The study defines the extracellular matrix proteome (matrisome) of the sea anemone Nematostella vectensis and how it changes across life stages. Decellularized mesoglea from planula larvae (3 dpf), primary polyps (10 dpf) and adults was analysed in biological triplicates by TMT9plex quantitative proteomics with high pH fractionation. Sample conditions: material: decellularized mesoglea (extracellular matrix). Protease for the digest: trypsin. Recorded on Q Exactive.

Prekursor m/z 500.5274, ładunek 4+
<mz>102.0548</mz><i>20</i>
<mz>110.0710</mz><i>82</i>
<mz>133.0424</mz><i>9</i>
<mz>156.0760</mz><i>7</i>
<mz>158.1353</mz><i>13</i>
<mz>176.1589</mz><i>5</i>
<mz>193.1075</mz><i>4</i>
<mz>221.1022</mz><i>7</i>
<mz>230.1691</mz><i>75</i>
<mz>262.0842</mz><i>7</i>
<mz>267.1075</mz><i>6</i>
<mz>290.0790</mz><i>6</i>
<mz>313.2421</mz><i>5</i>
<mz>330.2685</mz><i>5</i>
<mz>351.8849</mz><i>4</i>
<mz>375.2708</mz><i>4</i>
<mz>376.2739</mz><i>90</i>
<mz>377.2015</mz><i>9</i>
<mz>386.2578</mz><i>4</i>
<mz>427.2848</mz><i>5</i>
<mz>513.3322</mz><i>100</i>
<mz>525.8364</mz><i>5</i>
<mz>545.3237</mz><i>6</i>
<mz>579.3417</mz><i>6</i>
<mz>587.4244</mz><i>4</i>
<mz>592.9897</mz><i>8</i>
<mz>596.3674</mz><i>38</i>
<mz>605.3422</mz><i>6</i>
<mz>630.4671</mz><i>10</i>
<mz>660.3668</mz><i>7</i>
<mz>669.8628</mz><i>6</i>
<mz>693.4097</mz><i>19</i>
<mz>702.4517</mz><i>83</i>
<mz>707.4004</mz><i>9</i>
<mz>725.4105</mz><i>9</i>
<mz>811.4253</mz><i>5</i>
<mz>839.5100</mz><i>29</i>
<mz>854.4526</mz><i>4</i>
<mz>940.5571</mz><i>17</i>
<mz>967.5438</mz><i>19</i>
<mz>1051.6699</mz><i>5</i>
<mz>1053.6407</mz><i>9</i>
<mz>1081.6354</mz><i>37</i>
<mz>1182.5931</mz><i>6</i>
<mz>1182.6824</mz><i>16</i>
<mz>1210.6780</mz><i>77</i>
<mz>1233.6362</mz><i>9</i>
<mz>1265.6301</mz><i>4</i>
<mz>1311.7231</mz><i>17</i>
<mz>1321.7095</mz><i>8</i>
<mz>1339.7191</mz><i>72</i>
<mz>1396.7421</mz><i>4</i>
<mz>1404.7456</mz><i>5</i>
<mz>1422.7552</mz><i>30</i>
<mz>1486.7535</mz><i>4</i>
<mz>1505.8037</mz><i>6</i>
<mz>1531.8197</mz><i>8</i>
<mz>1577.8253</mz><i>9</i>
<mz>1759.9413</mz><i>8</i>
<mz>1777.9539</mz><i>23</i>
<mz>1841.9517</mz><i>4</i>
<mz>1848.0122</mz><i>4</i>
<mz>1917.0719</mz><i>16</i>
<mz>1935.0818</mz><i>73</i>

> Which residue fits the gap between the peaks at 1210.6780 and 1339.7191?
The peaks are 129.0411 apart, matching glutamate (E) with residue mass 129.0426.

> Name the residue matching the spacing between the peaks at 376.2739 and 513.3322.
Subtraction gives 137.0583, which matches the residue mass of histidine (H) (137.0589).

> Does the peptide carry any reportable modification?
Reportable modification: yes; a TMT 6/10/11-plex tag on the N-terminus, a TMT 6/10/11-plex tag on K1, oxidation on M8 and a TMT 6/10/11-plex tag on K10.

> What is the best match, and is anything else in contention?
[+229.1629]-K[+229.1629]DHELEEM[+15.9949]HK[+229.1629]
Reliability: very high, 99%

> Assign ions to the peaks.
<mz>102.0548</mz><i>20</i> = imm(E)
<mz>110.0710</mz><i>82</i> = imm(H)
<mz>133.0424</mz><i>9</i> = n/a
<mz>156.0760</mz><i>7</i> = n/a
<mz>158.1353</mz><i>13</i> = n/a
<mz>176.1589</mz><i>5</i> = n/a
<mz>193.1075</mz><i>4</i> = n/a
<mz>221.1022</mz><i>7</i> = n/a
<mz>230.1691</mz><i>75</i> = intact tag
<mz>262.0842</mz><i>7</i> = n/a
<mz>267.1075</mz><i>6</i> = int HE
<mz>290.0790</mz><i>6</i> = n/a
<mz>313.2421</mz><i>5</i> = n/a
<mz>330.2685</mz><i>5</i> = n/a
<mz>351.8849</mz><i>4</i> = n/a
<mz>375.2708</mz><i>4</i> = n/a
<mz>376.2739</mz><i>90</i> = y1
<mz>377.2015</mz><i>9</i> = n/a
<mz>386.2578</mz><i>4</i> = n/a
<mz>427.2848</mz><i>5</i> = n/a
<mz>513.3322</mz><i>100</i> = y2
<mz>525.8364</mz><i>5</i> = n/a
<mz>545.3237</mz><i>6</i> = n/a
<mz>579.3417</mz><i>6</i> = n/a
<mz>587.4244</mz><i>4</i> = b1
<mz>592.9897</mz><i>8</i> = n/a
<mz>596.3674</mz><i>38</i> = y3-CH4SO
<mz>605.3422</mz><i>6</i> = n/a
<mz>630.4671</mz><i>10</i> = n/a
<mz>660.3668</mz><i>7</i> = y3
<mz>669.8628</mz><i>6</i> = n/a
<mz>693.4097</mz><i>19</i> = n/a
<mz>702.4517</mz><i>83</i> = b2
<mz>707.4004</mz><i>9</i> = n/a
<mz>725.4105</mz><i>9</i> = y4-CH4SO
<mz>811.4253</mz><i>5</i> = n/a
<mz>839.5100</mz><i>29</i> = b3
<mz>854.4526</mz><i>4</i> = y5-CH4SO
<mz>940.5571</mz><i>17</i> = n/a
<mz>967.5438</mz><i>19</i> = n/a
<mz>1051.6699</mz><i>5</i> = n/a
<mz>1053.6407</mz><i>9</i> = a5
<mz>1081.6354</mz><i>37</i> = b5
<mz>1182.5931</mz><i>6</i> = n/a
<mz>1182.6824</mz><i>16</i> = a6
<mz>1210.6780</mz><i>77</i> = b6
<mz>1233.6362</mz><i>9</i> = y8-CH4SO
<mz>1265.6301</mz><i>4</i> = n/a
<mz>1311.7231</mz><i>17</i> = a7
<mz>1321.7095</mz><i>8</i> = b7-H2O
<mz>1339.7191</mz><i>72</i> = b7
<mz>1396.7421</mz><i>4</i> = n/a
<mz>1404.7456</mz><i>5</i> = n/a
<mz>1422.7552</mz><i>30</i> = b8-CH4SO
<mz>1486.7535</mz><i>4</i> = b8
<mz>1505.8037</mz><i>6</i> = n/a
<mz>1531.8197</mz><i>8</i> = n/a
<mz>1577.8253</mz><i>9</i> = n/a
<mz>1759.9413</mz><i>8</i> = n/a
<mz>1777.9539</mz><i>23</i> = n/a
<mz>1841.9517</mz><i>4</i> = n/a
<mz>1848.0122</mz><i>4</i> = n/a
<mz>1917.0719</mz><i>16</i> = n/a
<mz>1935.0818</mz><i>73</i> = n/a

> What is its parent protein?
Tropomyosin (NEMVEDRAFT_v1g210012, A7SC63), residues 73 to 82.

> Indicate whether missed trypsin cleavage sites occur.
1, namely after K1.

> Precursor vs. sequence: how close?
The expected m/z is 500.5276, making the error -0.4 ppm.

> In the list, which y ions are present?
y1, y2 and y3.